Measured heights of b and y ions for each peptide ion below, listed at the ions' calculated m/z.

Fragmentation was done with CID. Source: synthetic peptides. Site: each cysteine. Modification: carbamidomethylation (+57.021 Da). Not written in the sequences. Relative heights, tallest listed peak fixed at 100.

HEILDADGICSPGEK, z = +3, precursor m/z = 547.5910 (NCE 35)
	1211.536 / 1% b11
	1124.504 / 1% b10
	1033.462 / 1% y10
	964.473 / 6% b9
	962.425 / 1% y9
	851.389 / 30% b8
	847.398 / 1% y8
	794.368 / 4% b7
	790.376 / 2% y7
	752.353 / 1% y14^2+
	747.830 / 6% b14^2+
	683.309 / 1% b13^2+
	679.341 / 6% b6
	677.292 / 100% y6
	654.798 / 1% b12^2+
	608.304 / 4% b5
	606.272 / 5% b11^2+
	574.748 / 1% y11^2+
	562.756 / 13% b10^2+
	517.262 / 24% y5
	517.235 / 24% y10^2+
	493.277 / 3% b4
	482.740 / 56% b9^2+
	430.230 / 6% y4
	426.198 / 7% b8^2+
	424.203 / 5% y8^2+
	397.688 / 1% b7^2+
	395.692 / 3% y7^2+
	380.193 / 1% b3
	340.174 / 1% b6^2+
	339.150 / 21% y6^2+
	333.177 / 1% y3
	304.656 / 1% b5^2+
	276.155 / 1% y2
	267.109 / 1% b2
	259.134 / 1% y5^2+
	247.142 / 1% b4^2+
	215.618 / 1% y4^2+

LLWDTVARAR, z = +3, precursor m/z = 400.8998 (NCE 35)
	799.435 / 1% b7
	788.437 / 1% y7
	673.410 / 1% y6
	629.329 / 1% b5
	572.363 / 1% y5
	544.304 / 8% y9^2+
	528.282 / 1% b4
	487.762 / 100% y8^2+
	478.272 / 1% b8^2+
	413.255 / 1% b3
	394.722 / 4% y7^2+
	337.209 / 1% y6^2+
	286.685 / 1% y5^2+
	246.156 / 1% y2
	227.175 / 10% b2
	175.119 / 1% y1

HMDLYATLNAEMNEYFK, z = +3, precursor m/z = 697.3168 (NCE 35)
	1633.698 / 1% b14
	1593.725 / 1% y13
	1504.656 / 1% b13
	1430.662 / 1% y12
	1390.613 / 1% b12
	1359.625 / 1% y11
	1259.573 / 6% b11
	1258.577 / 2% y10
	1145.493 / 45% y9
	1130.530 / 7% b10
	1059.493 / 10% b9
	1031.450 / 32% y8
	960.413 / 80% y7
	945.450 / 31% b8
	911.422 / 3% y15^2+
	853.908 / 2% y14^2+
	832.366 / 80% b7
	831.371 / 79% y6
	817.353 / 43% b14^2+
	797.366 / 1% y13^2+
	752.832 / 6% b13^2+
	731.318 / 43% b6
	715.835 / 3% y12^2+
	700.330 / 2% y5
	680.316 / 22% y11^2+
	660.281 / 26% b5
	630.290 / 51% b11^2+
	629.792 / 10% y10^2+
	586.287 / 18% y4
	573.250 / 20% y9^2+
	565.769 / 100% b10^2+
	530.250 / 22% b9^2+
	516.229 / 15% y8^2+
	497.218 / 8% b4
	480.710 / 7% y7^2+
	473.229 / 19% b8^2+
	457.245 / 28% y3
	416.687 / 13% b7^2+
	384.134 / 2% b3
	366.163 / 3% b6^2+
	350.669 / 1% y5^2+
	330.644 / 2% b5^2+
	294.181 / 21% y2
	269.107 / 1% b2
	249.112 / 1% b4^2+
	229.126 / 1% y3^2+

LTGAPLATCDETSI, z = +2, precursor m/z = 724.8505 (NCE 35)
	1335.610 / 1% y13
	1317.599 / 13% b13
	1234.562 / 1% y12
	1230.567 / 21% b12
	1177.541 / 7% y11
	1129.519 / 27% b11
	1106.503 / 58% y10
	1009.451 / 85% y9
	1000.477 / 17% b10
	896.367 / 58% y8
	885.450 / 24% b9
	825.329 / 62% y7
	724.282 / 1% y6
	624.372 / 100% b7
	564.251 / 17% y5
	553.334 / 50% b6
	449.224 / 8% y4
	440.250 / 16% b5
	343.198 / 23% b4
	320.182 / 9% y3
	272.160 / 3% b3
	219.134 / 4% y2
	215.139 / 4% b2

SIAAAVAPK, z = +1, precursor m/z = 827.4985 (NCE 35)
	740.466 / 1% y8
	681.393 / 6% b8
	627.382 / 35% y7
	584.340 / 57% b7
	556.345 / 61% y6
	513.303 / 80% b6
	485.308 / 100% y5
	414.271 / 95% y4
	414.235 / 95% b5
	343.198 / 17% b4
	315.203 / 99% y3
	272.160 / 7% b3
	244.166 / 20% y2

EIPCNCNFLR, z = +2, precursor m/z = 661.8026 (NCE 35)
	1193.555 / 1% y9
	1148.486 / 1% b9
	1080.471 / 4% y8
	1035.402 / 1% b8
	983.419 / 1% y7
	888.334 / 1% b7
	823.388 / 1% y6
	774.291 / 1% b6
	709.345 / 1% y5
	614.260 / 1% b5
	597.281 / 1% y9^2+
	549.314 / 1% y4
	540.739 / 100% y8^2+
	500.217 / 1% b4
	492.213 / 1% y7^2+
	435.271 / 1% y3
	412.198 / 1% y6^2+
	355.176 / 1% y5^2+
	340.187 / 1% b3
	288.203 / 1% y2
	243.134 / 1% b2

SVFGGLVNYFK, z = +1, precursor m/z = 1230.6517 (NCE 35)
	1143.620 / 3% y10
	1084.546 / 15% b10
	1044.551 / 100% y9
	937.478 / 40% b9
	897.483 / 55% y8
	840.461 / 20% y7
	783.440 / 9% y6
	774.414 / 10% b8
	670.356 / 40% y5
	660.372 / 10% b7
	571.287 / 79% y4
	561.303 / 10% b6
	457.245 / 11% y3
	448.219 / 3% b5
	391.198 / 1% b4

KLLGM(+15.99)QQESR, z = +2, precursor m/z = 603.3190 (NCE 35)
	1077.536 / 55% y9
	1031.519 / 8% b9
	964.452 / 100% y8
	944.487 / 71% b8
	851.368 / 95% y7
	815.444 / 5% b7
	794.346 / 14% y6
	687.386 / 6% b6
	647.311 / 22% y5
	559.327 / 5% b5
	539.271 / 53% y9^2+
	519.252 / 14% y4
	516.263 / 1% b9^2+
	482.729 / 23% y8^2+
	472.747 / 3% b8^2+
	426.187 / 4% y7^2+
	412.292 / 6% b4
	408.226 / 1% b7^2+
	397.677 / 3% y6^2+
	391.194 / 12% y3
	355.270 / 15% b3
	344.197 / 1% b6^2+
	280.167 / 1% b5^2+
	262.151 / 73% y2
	242.186 / 13% b2
	175.119 / 3% y1

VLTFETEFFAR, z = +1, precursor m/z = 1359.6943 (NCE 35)
	1260.626 / 5% y10
	1185.583 / 2% b10
	1147.542 / 19% y9
	1114.546 / 5% b9
	1046.494 / 18% y8
	967.477 / 14% b8
	899.426 / 9% y7
	820.409 / 6% b7
	770.383 / 100% y6
	691.366 / 5% b6
	669.336 / 9% y5
	590.318 / 14% b5
	540.293 / 63% y4
	461.276 / 5% b4
	393.224 / 2% y3

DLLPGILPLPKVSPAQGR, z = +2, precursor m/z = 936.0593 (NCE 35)
	1697.000 / 1% b17
	1643.000 / 1% y16
	1639.978 / 1% b16
	1529.916 / 12% y15
	1511.920 / 1% b15
	1440.882 / 1% b14
	1432.863 / 2% y14
	1375.842 / 2% y13
	1343.830 / 2% b13
	1262.758 / 24% y12
	1256.798 / 4% b12
	1157.729 / 1% b11
	1149.674 / 76% y11
	1052.621 / 3% y10
	1029.634 / 1% b10
	939.537 / 9% y9
	878.546 / 13% y17^2+
	842.484 / 1% y8
	822.004 / 9% y16^2+
	820.493 / 1% b16^2+
	819.497 / 1% b8
	765.462 / 100% y15^2+
	756.463 / 2% b15^2+
	722.445 / 6% b7
	716.935 / 1% y14^2+
	714.389 / 4% y7
	688.425 / 2% y13^2+
	672.419 / 1% b13^2+
	631.883 / 6% y12^2+
	615.321 / 7% y6
	609.361 / 6% b6
	579.368 / 1% b11^2+
	575.341 / 6% y11^2+
	528.289 / 3% y5
	526.814 / 1% y10^2+
	496.277 / 4% b5
	470.272 / 2% y9^2+
	439.255 / 1% b4
	431.236 / 1% y4
	360.199 / 1% y3
	342.202 / 1% b3

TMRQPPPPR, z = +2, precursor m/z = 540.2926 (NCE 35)
	978.530 / 1% y8
	905.466 / 14% b8
	847.490 / 1% y7
	808.413 / 5% b7
	711.361 / 15% b6
	691.389 / 46% y6
	614.308 / 8% b5
	563.330 / 100% y5
	517.255 / 51% b4
	489.769 / 15% y8^2+
	466.277 / 15% y4
	424.248 / 11% y7^2+
	404.710 / 17% b7^2+
	389.197 / 48% b3
	369.224 / 11% y3
	356.184 / 15% b6^2+
	346.198 / 3% y6^2+
	307.658 / 4% b5^2+
	282.169 / 1% y5^2+
	272.172 / 4% y2
	259.131 / 1% b4^2+
	233.095 / 4% b2
	175.119 / 8% y1

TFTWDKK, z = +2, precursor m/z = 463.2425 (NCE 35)
	824.430 / 2% y6
	779.372 / 3% b6
	677.362 / 100% y5
	651.277 / 46% b5
	576.314 / 16% y4
	536.250 / 1% b4
	412.719 / 11% y6^2+
	390.235 / 4% y3
	390.190 / 4% b6^2+
	350.171 / 8% b3
	339.184 / 6% y5^2+
	275.208 / 54% y2
	249.123 / 23% b2
	147.113 / 5% y1